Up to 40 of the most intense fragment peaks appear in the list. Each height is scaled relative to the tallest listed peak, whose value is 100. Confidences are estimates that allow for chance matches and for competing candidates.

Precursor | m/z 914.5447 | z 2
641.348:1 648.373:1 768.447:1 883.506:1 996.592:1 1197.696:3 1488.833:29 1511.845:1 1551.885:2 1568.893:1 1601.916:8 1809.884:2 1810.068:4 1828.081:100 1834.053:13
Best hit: LLLPGHHLVTVMLSGIK - high
Chemical formula: C85H146N22O20S; Monoisotopic mass: 1827.0804 Da; Explained intensity: 86%; Protein match: Staphylococcal nuclease domain-containing protein 1 (Snd1, Q78PY7); Peptide ends: one end was not made by the enzyme
Marked peaks: 641.348 int(PGHHLV), 648.373 y6, 768.447 b7, 1197.696 y11, 1488.833 y14, 1568.893 b15, 1601.916 y15, 1828.081 prec

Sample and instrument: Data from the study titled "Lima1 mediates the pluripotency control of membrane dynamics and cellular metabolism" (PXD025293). Sample organism: Mus musculus. The sample: treatment: proximity-dependent biotinylation of Lima1 interactors; extract: anti-biotin antibody enrichment of biotinylated peptides. Protease: trypsin. The data come from timsTOF Pro. Fragment m/z values are singly charged equivalents where a charge could be assigned, and as recorded otherwise.